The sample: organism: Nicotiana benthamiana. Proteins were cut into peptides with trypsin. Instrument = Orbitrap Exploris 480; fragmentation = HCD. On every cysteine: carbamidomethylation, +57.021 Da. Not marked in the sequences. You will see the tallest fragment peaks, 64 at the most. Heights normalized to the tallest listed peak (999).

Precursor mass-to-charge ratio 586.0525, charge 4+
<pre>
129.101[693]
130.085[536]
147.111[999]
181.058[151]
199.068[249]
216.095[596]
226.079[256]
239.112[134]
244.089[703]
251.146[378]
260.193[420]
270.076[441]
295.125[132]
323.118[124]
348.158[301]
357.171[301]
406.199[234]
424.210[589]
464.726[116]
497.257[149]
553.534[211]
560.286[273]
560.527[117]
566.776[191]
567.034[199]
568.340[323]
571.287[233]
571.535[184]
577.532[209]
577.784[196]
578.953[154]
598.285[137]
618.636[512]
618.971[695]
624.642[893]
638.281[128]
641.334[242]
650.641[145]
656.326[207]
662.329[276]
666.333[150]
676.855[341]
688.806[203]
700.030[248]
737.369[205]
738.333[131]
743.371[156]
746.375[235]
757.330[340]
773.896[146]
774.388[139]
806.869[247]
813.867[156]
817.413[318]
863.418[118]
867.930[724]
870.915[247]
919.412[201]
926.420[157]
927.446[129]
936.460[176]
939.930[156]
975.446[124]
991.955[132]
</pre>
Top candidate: NELLHTSGHAHREELEEVLK
ID confidence: 0.99
Mods: none
Intensity explained: 49%
Neutral mass: 2340.181 Da
Explained peaks:
- 129.101: y1-H2O
- 130.085: y1-NH3
- 147.111: y1
- 216.095: a2
- 226.079: b2-H2O
- 239.112: int(HT)
- 244.089: b2
- 251.146: int(LH)
- 260.193: y2
- 357.171: b3
- 497.257: y12+++
- 578.953: y15+++
- 624.642: y16+++
- 641.334: y10++
- 662.329: y17+++
- 676.855: y11++
- 700.030: y18+++
- 773.896: y13++
- 817.413: y14++
- 867.930: y15++
- 927.446: b16++
- 936.460: y16++
- 991.955: b17++